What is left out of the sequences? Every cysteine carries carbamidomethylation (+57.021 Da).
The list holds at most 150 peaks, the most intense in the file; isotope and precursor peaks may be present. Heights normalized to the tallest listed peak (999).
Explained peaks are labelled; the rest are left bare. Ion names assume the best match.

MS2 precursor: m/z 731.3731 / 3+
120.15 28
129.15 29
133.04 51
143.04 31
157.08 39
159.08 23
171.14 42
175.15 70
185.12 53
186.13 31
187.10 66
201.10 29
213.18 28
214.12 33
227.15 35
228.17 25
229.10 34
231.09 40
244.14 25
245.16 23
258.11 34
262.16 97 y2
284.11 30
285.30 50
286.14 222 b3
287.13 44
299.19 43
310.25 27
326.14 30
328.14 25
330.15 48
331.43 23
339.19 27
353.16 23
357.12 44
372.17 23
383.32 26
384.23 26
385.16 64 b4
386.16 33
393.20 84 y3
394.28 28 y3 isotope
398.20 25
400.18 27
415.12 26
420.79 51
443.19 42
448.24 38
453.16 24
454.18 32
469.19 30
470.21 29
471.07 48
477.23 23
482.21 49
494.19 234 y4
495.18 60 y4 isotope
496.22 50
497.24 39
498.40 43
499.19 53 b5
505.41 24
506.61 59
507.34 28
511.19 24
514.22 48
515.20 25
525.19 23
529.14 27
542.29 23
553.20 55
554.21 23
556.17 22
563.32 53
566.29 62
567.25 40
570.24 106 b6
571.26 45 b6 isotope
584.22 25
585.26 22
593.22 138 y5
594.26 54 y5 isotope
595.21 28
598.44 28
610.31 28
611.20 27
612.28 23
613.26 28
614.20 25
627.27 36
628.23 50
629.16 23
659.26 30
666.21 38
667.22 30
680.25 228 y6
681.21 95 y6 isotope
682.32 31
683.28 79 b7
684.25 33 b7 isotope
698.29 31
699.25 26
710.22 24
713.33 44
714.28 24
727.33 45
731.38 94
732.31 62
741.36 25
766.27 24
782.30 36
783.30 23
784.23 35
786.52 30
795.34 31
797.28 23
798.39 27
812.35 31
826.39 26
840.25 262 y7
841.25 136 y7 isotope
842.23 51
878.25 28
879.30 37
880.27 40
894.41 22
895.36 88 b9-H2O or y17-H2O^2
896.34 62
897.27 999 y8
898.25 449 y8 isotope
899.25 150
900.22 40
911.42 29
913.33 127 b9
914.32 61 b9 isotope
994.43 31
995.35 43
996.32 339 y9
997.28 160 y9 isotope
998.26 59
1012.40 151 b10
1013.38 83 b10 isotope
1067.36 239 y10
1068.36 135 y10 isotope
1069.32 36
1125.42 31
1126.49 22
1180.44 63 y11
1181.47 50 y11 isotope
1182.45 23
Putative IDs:
#1 ADVVNAITEVLAVGCSVTMSR [99%]
Modifications: only the fixed ones | Monoisotopic mass: 2191.0977 Da | Share of listed intensity explained: 54% | Bonds covered: 16 of 20 | Precursor neutral mass: 2191.097 Da | Order taken from the database: A1-V3, T8-E9, S20-R21

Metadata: Species listed for the study: Drosophila melanogaster and Homo sapiens. Recorded for this sample: strain: S2. Digestion of the proteins employed trypsin. These spectra were measured on Orbitrap Fusion. The fragment scans are low resolution (about ±0.5 m/z).